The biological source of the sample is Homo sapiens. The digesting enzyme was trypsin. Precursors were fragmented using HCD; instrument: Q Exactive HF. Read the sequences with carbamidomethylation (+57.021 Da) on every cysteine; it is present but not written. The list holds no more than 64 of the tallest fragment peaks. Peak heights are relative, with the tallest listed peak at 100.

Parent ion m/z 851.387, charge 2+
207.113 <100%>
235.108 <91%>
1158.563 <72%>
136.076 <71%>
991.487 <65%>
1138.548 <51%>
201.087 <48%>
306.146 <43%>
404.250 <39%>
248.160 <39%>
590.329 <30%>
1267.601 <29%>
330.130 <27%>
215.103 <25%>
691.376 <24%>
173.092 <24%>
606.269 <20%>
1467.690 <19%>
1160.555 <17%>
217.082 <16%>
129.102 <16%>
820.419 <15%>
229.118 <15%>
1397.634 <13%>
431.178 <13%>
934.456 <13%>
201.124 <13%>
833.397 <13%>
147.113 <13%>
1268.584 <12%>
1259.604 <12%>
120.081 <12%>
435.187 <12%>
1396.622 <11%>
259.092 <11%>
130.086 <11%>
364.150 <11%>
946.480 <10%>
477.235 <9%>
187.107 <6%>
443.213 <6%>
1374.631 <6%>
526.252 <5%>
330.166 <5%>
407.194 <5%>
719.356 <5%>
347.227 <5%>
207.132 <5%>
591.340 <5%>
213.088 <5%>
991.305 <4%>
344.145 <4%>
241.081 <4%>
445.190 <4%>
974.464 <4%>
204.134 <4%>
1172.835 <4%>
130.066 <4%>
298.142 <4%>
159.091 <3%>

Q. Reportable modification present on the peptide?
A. No, there is none to report.

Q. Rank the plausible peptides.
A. AYAEEFGNETWGVTK 0.90

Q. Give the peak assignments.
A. imm(F) (120.08), y1-18 (129.10), y1-17 (130.09), imm(Y) (136.08), y1 (147.11), imm(W) (159.09), int. AE-28 (173.09), int. AE (201.09), int. VT (201.12), a2 (207.11), b2 (235.11), int. EE-18 (241.08), y2 (248.16), int. EE (259.09), b3 (306.15), int. AEE (330.13), y3 (347.23), int. YAE (364.15), y4 (404.25), a4 (407.19), b4 (435.19), y5 (590.33), y6 (691.38), y7 (820.42), y8 (934.46), y9-17 (974.46), y9 (991.49), y10 (1138.55), y11 (1267.60), y12 (1396.62), y12 isotope (1397.63), y13 (1467.69)